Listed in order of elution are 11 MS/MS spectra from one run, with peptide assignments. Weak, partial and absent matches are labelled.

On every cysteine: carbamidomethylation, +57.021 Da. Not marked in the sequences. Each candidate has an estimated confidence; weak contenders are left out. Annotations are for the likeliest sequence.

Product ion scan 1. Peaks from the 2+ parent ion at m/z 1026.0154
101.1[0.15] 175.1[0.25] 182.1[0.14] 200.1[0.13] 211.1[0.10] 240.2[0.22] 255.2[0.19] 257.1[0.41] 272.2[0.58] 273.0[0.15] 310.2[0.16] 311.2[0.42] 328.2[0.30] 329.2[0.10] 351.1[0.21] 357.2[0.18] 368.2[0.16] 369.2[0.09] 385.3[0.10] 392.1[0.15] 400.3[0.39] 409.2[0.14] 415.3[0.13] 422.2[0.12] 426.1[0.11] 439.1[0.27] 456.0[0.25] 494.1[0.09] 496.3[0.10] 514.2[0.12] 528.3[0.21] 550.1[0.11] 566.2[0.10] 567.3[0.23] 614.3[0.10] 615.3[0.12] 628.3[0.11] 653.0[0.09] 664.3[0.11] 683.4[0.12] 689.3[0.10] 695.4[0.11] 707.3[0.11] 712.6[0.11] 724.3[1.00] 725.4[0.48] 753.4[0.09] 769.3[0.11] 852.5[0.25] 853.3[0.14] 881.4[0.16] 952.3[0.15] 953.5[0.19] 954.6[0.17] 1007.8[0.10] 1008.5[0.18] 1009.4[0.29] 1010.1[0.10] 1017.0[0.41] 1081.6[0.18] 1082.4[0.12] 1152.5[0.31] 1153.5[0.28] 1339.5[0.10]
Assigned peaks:
175.1	y1 +R
272.2	y2 +P
400.3	y3 +Q
528.3	y4 +Q
724.3	y6 +PV
852.5	y7 +Q
953.5	y8 +T
1081.6	y9 +Q
1152.5	y10 +A
200.1	b2 +QA
328.2	b3 +Q
182.1	b2-H2O
310.2	b3-H2O
311.2	b3-NH3
439.1	b4-NH3
566.2	b5-H2O
567.3	b5-NH3
695.4	b6-NH3
881.4	b7-NH3
101.1	a1
1017.0	precursor-H2O²⁺
725.4	y6 M+1
853.3	y7 M+1
1153.5	y10 M+1
Interpretation: QAQQQQWAQTQPVQQPR with an M+1 precursor
Match confidence: secure
Chemical formula: C87H136N30O28; Matched intensity: 55%; Cleavages seen: 11 of 16; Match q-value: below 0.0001; Neutral mass: 2050.016 Da (M+1 peak); Stretches of unproven order: Q1-A2, Q4-W7, P12-V13

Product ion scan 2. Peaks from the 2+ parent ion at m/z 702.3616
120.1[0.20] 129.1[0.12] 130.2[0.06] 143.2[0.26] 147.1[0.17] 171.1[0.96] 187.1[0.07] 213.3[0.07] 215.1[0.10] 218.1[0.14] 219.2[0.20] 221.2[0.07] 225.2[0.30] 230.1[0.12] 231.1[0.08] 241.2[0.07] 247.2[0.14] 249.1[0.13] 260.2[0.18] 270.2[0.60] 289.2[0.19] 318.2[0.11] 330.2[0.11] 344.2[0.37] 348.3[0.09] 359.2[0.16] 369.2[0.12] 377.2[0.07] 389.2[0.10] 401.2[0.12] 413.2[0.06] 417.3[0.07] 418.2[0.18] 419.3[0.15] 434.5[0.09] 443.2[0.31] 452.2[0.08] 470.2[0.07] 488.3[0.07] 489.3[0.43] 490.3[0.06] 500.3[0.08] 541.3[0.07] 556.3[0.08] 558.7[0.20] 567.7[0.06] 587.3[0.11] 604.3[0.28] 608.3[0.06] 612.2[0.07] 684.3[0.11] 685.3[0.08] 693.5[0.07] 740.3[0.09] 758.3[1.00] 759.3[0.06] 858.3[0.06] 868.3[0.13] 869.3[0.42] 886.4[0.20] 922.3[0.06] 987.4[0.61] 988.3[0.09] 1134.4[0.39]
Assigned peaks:
147.1	y1 +K
218.1	y2 +A
289.2	y3 +A
418.2	y4 +E
489.3	y5 +A
604.3	y6 +N[Deamidated]
758.3	y8 +GP
886.4	y9 +Q
987.4	y10 +T
1134.4	y11 +F
567.7	y11²⁺
171.1	b2 +VA
270.2	b3 +V
417.3	b4 +F
129.1	y1-H2O
401.2	y4-NH3
587.3	y6-NH3
684.3	y7-NH3
740.3	y8-H2O
868.3	y9-H2O
869.3	y9-NH3
608.3	y12-H2O²⁺
500.3	b5-H2O
143.2	a2
389.2	a4
693.5	precursor-H2O²⁺
120.1	Imm-F
759.3	y8 M+1
988.3	y10 M+1
Interpretation: VAVFTQGPN[Deamidated]AEAAK
Match confidence: probable
Chemical formula: C62H98N16O21; Mass error: -0.4 ppm; Matched intensity: 64%; Cleavages seen: 11 of 13; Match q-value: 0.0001; Neutral mass: 1402.709 Da; Stretches of unproven order: V1-A2, G7-P8

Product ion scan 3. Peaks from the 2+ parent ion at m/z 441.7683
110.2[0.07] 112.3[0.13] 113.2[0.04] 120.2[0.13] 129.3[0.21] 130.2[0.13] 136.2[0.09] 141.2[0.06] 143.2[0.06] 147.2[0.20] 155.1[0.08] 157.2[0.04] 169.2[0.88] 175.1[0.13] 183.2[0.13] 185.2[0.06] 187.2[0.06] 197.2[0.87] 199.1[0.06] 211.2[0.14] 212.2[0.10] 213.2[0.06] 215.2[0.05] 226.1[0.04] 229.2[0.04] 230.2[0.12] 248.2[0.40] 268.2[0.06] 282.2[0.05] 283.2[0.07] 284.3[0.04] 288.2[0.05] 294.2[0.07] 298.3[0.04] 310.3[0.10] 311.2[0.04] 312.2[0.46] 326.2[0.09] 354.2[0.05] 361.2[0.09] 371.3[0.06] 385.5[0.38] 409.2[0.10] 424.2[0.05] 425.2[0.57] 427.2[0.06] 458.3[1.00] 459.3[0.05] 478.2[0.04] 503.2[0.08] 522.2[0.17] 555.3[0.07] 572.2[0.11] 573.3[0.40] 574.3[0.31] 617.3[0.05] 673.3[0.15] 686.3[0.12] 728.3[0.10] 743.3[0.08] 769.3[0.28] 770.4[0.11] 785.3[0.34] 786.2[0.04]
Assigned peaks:
147.2	y1 +K
248.2	y2 +T
361.2	y3 +L
458.3	y4 +P
573.3	y5 +D
686.3	y6 +I
743.3	y7 +G
197.2	b2 +[Delta:H(2)C(2)]-LG
310.3	b3 +I
425.2	b4 +D
522.2	b5 +P
555.3	y5-H2O
617.3	b6-H2O
112.3	a1
169.2	a2
282.2	a3
459.3	y4 M+1
Interpretation: [Delta:H(2)C(2)]-LGIDPLTK
Match confidence: probable
Mass error: -0.2 ppm; Matched intensity: 51%; Cleavages seen: 7 of 7; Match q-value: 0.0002; Neutral mass: 881.522 Da; Stretches of unproven order: none

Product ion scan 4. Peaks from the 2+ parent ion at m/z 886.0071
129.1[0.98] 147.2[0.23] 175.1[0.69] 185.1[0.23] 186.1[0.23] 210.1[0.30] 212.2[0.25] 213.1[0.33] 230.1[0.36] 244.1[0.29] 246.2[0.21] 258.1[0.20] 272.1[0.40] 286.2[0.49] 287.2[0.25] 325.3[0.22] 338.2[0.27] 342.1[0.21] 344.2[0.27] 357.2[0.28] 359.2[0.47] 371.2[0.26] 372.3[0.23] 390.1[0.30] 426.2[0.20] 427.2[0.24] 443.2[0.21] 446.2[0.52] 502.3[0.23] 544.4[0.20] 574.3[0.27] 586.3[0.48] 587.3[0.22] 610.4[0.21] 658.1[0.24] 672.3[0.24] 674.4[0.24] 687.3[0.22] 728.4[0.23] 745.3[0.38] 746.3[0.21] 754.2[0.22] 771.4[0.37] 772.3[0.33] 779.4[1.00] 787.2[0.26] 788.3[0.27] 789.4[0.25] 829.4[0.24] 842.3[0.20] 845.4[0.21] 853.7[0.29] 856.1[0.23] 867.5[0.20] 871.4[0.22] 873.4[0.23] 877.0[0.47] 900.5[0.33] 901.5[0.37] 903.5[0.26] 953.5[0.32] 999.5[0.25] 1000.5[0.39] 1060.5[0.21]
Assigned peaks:
147.2	y1 +K
390.1	y3 +KD
586.3	y5 +PV
687.3	y6 +T
829.4	y8 +AA
900.5	y9 +A
999.5	y10 +V
230.1	b2 +TK
359.2	b3 +E
672.3	b6 +LAE
771.4	b7 +V
129.1	y1-H2O
212.2	b2-H2O
213.1	b2-NH3
342.1	b3-NH3
587.3	y5 M+1
Interpretation: TKELAEVVAAATPVKDK with an M+1 precursor
Match confidence: secure
Chemical formula: C78H136N20O26; Matched intensity: 28%; Cleavages seen: 10 of 16; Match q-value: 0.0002; Neutral mass: 1770.000 Da (M+1 peak); Stretches of unproven order: T1-K2, L4-E6, P13-V14, K15-D16

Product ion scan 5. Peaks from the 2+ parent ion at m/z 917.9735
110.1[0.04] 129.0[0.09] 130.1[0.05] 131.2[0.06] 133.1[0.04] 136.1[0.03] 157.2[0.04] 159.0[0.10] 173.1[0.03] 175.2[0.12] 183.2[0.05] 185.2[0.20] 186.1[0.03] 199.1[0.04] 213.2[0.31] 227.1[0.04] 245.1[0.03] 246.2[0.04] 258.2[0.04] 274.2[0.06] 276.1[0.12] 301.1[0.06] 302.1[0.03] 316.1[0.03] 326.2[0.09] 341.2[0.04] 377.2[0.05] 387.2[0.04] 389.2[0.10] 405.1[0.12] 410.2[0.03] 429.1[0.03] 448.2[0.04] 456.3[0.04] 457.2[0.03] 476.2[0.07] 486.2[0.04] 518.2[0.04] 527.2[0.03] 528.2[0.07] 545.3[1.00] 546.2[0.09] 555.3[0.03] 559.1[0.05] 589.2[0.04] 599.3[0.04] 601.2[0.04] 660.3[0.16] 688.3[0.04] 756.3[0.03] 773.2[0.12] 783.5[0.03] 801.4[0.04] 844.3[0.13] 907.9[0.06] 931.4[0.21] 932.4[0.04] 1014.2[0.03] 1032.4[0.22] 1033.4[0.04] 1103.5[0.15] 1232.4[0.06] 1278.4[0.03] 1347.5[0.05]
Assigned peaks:
175.2	y1 +R
246.2	y2 +A
377.2	y3 +M
341.2	b3 +KVL
456.3	b4 +D
555.3	b5 +V
157.2	y1-H2O
801.4	a8
Interpretation: KVLDVGCGGGILAESMAR with an M+2 precursor
Match confidence: uncertain
Also possible: AMLANMRDELSDALKR with an M+1 precursor (outside chance)
Neutral mass: 1833.932 Da (M+2 peak)

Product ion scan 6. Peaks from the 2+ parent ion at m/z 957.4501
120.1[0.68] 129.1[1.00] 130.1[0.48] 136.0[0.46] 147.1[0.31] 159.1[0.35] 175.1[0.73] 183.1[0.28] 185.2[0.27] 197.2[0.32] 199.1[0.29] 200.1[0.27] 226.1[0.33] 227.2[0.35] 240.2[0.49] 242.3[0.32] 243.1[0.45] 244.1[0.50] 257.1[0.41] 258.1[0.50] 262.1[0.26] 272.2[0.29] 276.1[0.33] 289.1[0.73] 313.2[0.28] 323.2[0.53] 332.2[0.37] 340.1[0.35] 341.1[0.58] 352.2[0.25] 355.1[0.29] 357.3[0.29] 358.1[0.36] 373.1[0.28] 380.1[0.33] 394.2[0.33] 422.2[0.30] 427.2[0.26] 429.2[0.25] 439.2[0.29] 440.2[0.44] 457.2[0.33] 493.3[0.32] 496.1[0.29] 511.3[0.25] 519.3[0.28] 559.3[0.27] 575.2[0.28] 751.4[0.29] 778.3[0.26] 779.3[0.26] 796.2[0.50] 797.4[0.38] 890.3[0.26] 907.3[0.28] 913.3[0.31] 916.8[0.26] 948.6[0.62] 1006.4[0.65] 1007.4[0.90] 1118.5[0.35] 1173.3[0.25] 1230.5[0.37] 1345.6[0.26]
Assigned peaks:
147.1	y1 +K
276.1	y2 +E
519.3	y4 +GW
796.2	y7 +GGY
1006.4	y9 +PI
778.3	b6
907.3	b7 +E
129.1	y1-H2O
779.3	y7-NH3
185.2	b2-H2O
332.2	b3-H2O
575.2	b5-NH3
890.3	b7-NH3
175.1	a2
559.3	b9²⁺ or y10-H2O²⁺
120.1	Imm-F
136.0	Imm-Y
159.1	Imm-W
Interpretation: DSFNKWEPIGGYGWEK with an M+1 precursor
Match confidence: probable
Chemical formula: C90H121N21O26; Matched intensity: 31%; Cleavages seen: 6 of 15; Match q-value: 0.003; Neutral mass: 1912.886 Da (M+1 peak); Stretches of unproven order: D1-W6, P8-I9, G10-Y12, G13-W14

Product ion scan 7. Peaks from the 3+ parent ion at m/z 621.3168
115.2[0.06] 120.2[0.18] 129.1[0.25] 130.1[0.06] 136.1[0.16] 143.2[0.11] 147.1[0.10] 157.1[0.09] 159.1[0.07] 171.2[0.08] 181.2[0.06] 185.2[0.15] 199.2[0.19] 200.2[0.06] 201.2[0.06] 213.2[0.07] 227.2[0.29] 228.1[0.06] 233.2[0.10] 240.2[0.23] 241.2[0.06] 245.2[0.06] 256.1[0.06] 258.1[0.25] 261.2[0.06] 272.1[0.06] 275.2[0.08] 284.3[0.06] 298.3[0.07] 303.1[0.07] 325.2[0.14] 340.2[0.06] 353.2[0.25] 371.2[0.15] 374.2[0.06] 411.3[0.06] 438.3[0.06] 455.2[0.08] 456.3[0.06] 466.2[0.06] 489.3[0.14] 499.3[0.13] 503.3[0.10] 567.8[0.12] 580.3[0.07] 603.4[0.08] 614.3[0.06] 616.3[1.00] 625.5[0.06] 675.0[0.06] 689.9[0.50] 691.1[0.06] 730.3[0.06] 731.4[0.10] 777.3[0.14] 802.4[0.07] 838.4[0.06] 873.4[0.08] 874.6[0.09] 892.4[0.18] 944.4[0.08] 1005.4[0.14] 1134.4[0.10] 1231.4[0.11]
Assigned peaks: nothing assigned
Interpretation: none found
Neutral mass: 1860.929 Da

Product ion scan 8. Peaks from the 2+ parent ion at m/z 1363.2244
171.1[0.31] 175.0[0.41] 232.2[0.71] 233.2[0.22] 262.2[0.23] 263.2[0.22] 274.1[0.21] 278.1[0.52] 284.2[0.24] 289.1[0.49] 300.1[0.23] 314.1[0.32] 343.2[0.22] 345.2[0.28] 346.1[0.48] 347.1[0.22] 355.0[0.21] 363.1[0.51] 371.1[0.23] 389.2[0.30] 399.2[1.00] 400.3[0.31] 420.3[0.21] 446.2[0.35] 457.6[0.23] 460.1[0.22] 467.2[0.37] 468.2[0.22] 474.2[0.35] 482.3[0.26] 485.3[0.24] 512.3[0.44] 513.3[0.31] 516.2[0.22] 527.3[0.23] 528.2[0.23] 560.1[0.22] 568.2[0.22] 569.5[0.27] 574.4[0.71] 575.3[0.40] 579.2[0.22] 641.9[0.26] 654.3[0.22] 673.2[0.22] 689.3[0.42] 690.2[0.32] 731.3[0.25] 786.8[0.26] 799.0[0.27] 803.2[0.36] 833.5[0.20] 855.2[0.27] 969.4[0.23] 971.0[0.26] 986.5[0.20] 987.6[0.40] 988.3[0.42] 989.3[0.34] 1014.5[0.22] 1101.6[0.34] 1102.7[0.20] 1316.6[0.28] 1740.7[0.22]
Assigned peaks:
175.0	y1 +R
232.2	y2 +G
345.2	y3 +L
474.2	y4 +Q[Deamidated]
803.2	y7 +LDT
988.3	y9 +GQ
1101.6	y10 +L
1316.6	y12 +SQ
1740.7	y16
171.1	b2 +GI
284.2	b3 +L
399.2	b4 +D
512.3	b5 +I
673.2	y6-NH3
654.3	b6-H2O
371.1	a4
400.3	b4 M+1
989.3	y9 M+1
1102.7	y10 M+1
Interpretation: GILDICQGQPLTLSQLGQLDTQ[Deamidated]LGR
Match confidence: uncertain
Also possible: GILDICQGQPLTLSQLGQLDTQLGR with an M+1 precursor (outside chance)
Neutral mass: 2724.434 Da

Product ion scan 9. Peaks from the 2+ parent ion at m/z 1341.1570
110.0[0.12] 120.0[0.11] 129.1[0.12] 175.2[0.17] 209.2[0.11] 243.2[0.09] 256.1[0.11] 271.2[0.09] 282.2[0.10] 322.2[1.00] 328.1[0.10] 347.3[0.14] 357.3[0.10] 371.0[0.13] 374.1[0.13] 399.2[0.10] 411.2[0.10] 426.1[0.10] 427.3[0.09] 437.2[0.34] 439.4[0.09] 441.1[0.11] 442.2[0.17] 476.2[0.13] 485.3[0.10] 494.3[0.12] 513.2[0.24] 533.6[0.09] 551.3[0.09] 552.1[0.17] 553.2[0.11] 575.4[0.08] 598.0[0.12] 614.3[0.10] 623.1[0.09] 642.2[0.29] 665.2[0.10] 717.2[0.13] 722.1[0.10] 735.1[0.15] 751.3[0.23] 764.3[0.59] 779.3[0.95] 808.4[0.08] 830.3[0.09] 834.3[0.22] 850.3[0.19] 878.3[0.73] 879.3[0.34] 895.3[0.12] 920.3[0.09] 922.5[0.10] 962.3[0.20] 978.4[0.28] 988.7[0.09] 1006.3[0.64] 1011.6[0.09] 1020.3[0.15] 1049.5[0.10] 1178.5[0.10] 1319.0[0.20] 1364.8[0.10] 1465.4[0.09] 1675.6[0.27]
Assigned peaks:
175.2	y1 +R
322.2	y2 +F
437.2	y3 +D
552.1	y4 +D
665.2	y5 +L
764.3	y6 +V
978.4	y8 +VD
1178.5	y10 +SI
1364.8	y12 +GE
1465.4	y13 +T
1675.6	y15 +PI
328.1	b3 +[Delta:H(2)C(2)]-TAE
442.2	b5 +GG
513.2	b6 +A
642.2	b7 +E
779.3	b8 +H
878.3	b9 +V
1006.3	b10 +Q
485.3	a6
614.3	a7
751.3	a8
850.3	a9
110.0	Imm-H
120.0	Imm-F
Interpretation: [Delta:H(2)C(2)]-TAEGGAEHVQPITGESIVDVLDDFR
Match confidence: probable
Mass error: +0.5 ppm; Matched intensity: 60%; Cleavages seen: 17 of 24; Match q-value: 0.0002; Neutral mass: 2680.299 Da; Stretches of unproven order: T1-E3, P11-I12, G14-E15, S16-I17, V18-D19

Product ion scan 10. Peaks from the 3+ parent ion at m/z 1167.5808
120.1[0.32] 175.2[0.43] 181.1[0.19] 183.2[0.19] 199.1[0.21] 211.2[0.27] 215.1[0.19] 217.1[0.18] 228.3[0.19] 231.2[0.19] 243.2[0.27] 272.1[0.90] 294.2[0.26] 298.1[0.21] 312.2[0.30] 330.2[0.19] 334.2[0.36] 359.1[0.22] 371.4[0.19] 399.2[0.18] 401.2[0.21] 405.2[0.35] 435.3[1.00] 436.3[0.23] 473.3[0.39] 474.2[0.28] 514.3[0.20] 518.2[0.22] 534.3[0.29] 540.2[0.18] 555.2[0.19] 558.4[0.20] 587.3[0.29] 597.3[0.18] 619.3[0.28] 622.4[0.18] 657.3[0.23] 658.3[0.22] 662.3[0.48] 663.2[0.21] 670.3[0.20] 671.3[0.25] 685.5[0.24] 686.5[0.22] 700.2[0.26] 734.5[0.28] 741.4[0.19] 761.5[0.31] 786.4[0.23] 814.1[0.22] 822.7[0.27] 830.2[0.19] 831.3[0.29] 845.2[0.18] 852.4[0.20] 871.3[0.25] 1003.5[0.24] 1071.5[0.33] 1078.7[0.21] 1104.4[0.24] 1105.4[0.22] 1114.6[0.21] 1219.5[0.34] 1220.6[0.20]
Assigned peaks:
175.2	y1 +R
272.1	y2 +P
435.3	y3 +Y
534.3	y4 +V
662.3	y5 +Q
761.5	y6 +V
1003.5	y8 +NQ
1104.4	y9 +T
1219.5	y10 +D
334.2	b3 +ADF
405.2	b4 +A
518.2	b5 +I
619.3	b6 +T
1071.5	b10
685.5	b13²⁺ +PSN
120.1	Imm-F
436.3	y3 M+1
663.2	y5 M+1
1220.6	y10 M+1
Interpretation: ADFAITVEHSPSNVTDATPTLLDTNQVQVYPR with an M+1 precursor
Match confidence: favoured
Also possible: ADFAITVEHSPSN[Deamidated]VTDATPTLLDTNQVQVYPR (outside chance)
Neutral mass: 3499.721 Da (M+1 peak)

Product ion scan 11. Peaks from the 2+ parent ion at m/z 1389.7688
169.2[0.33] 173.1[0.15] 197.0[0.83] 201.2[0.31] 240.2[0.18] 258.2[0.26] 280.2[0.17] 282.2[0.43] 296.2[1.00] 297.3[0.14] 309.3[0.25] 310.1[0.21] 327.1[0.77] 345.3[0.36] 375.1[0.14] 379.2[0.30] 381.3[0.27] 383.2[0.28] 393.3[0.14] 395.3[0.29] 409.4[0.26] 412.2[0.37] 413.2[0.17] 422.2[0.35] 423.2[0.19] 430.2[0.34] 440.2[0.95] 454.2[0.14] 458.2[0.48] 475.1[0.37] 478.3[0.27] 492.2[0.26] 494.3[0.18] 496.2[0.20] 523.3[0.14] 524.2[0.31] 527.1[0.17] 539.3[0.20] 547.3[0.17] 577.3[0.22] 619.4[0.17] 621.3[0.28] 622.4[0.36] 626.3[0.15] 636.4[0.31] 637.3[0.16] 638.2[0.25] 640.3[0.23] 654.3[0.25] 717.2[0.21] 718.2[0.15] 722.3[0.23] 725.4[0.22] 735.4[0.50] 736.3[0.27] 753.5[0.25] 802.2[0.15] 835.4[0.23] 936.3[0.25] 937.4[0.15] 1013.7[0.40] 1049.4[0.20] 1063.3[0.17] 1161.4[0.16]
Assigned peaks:
492.2	y3 +W[Dioxidation]VR
621.3	y4 +E
722.3	y5 +T
835.4	y6 +L
936.3	y7 +T
1049.4	y8 +L
1013.7	y17²⁺
1063.3	y18²⁺ +V
1161.4	y20²⁺ +PV
201.2	b2 +SL
258.2	b3 +G
345.3	b4 +S
458.2	b5 +L
654.3	b7 +PV
753.5	b8 +V
240.2	b3-H2O
327.1	b4-H2O
440.2	b5-H2O
636.4	b7-H2O
735.4	b8-H2O
173.1	a2
626.3	a7
725.4	a8
637.3	b7-H2O M+1
736.3	b8-H2O M+1
937.4	y7 M+1
Interpretation: SLGSLPVVPLALENPIELTLTEW[Dioxidation]VR
Match confidence: probable
Chemical formula: C127H208N30O39; Mass error: +0.6 ppm; Matched intensity: 43%; Cleavages seen: 12 of 24; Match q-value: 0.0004; Neutral mass: 2777.523 Da; Stretches of unproven order: S1-L2, P6-V7, P9-E17, W23-R25

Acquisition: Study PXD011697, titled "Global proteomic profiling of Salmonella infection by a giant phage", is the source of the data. The sample material stems from Salmonella phage SPN3US. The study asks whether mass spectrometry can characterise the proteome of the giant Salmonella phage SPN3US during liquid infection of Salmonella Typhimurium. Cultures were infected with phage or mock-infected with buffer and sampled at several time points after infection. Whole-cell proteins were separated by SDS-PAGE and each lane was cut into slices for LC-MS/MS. The sample: material: cells; medium: M9CA medium with glucose. Proteins were proteolysed with trypsin. Instrument for these spectra: Orbitrap Fusion Lumos. Fragment tolerance: 0.5 m/z.